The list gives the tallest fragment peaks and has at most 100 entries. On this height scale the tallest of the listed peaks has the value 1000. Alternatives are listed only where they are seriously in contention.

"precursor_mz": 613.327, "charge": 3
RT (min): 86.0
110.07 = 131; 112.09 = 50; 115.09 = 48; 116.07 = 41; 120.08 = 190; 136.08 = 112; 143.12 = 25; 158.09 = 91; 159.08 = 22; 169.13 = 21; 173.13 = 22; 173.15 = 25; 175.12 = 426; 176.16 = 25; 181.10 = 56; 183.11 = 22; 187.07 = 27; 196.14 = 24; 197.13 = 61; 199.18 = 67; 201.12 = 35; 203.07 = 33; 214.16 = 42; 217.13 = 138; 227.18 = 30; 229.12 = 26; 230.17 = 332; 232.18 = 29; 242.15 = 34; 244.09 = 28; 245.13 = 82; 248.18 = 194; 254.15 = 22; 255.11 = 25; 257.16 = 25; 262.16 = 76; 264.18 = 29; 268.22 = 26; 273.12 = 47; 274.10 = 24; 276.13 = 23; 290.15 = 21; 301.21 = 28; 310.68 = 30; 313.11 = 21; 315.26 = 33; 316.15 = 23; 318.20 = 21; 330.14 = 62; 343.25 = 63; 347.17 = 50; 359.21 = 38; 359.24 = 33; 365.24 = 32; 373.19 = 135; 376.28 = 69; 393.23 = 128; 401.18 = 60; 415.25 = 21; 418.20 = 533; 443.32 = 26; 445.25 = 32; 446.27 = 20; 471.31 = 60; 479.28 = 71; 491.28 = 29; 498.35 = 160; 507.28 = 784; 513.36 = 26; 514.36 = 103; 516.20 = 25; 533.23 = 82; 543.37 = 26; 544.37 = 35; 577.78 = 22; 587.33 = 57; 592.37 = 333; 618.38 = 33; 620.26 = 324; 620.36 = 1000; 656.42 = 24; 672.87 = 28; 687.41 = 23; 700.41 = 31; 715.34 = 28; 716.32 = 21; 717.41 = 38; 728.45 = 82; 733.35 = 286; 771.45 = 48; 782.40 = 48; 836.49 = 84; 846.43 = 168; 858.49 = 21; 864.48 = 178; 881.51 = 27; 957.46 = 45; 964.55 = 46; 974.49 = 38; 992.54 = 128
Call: [TMT6plex]-YNLPFQLLSDAGDR
P(correct): 99%
Other contenders: none
Molecular formula: C80[13C]4H129N20[15N]O25
Observed mass: 1836.959 Da
Residues the ladder does not order: none
Fragment ions: 112.09 = imm. R-NH3; 120.08 = imm. F; 136.08 = imm. Y; 158.09 = y1-NH3; 159.08 = internal DA-CO; 173.13 = internal LS-CO; 175.12 = y1; 183.11 = internal LS-H2O; 187.07 = internal DA; 199.18 = internal LL-CO; 201.12 = internal LS; 203.07 = internal SD; 214.16 = internal QL-CO; 217.13 = internal PF-CO; 227.18 = internal LL; 230.17 = tag ion; 242.15 = internal QL; 244.09 = internal DAG; 245.13 = internal PF; 273.12 = y2-NH3; 274.10 = internal SDA; 276.13 = internal FQ; 290.15 = y2; 316.15 = internal LSD; 330.14 = y3-NH3; 347.17 = y3; 365.24 = a1; 373.19 = internal PFQ; 393.23 = b1; 401.18 = y4-NH3; 418.20 = y4; 479.28 = a2; 507.28 = b2; 516.20 = y5-NH3; 533.23 = y5; 592.37 = a3; 620.26 = y6; 620.36 = b3; 715.34 = y7-H2O; 716.32 = y7-NH3; 717.41 = b4; 733.35 = y7; 836.49 = a5; 846.43 = y8; 864.48 = b5; 957.46 = y9-NH3; 964.55 = a6; 974.49 = y9; 992.54 = b6

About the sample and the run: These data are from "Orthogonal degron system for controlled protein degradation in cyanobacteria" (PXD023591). Material from Synechococcus elongatus PCC 7942 = FACHB-805 was analysed. Sample details: strain: PCC 7942; method: TMT labelling, nanoLC-MS/MS Q Exactive HF-X, HCD DDA; mixed conditions: uninduced, 2 h induced, 4 h induced degron system (3 replicates each). The digest was prepared with trypsin.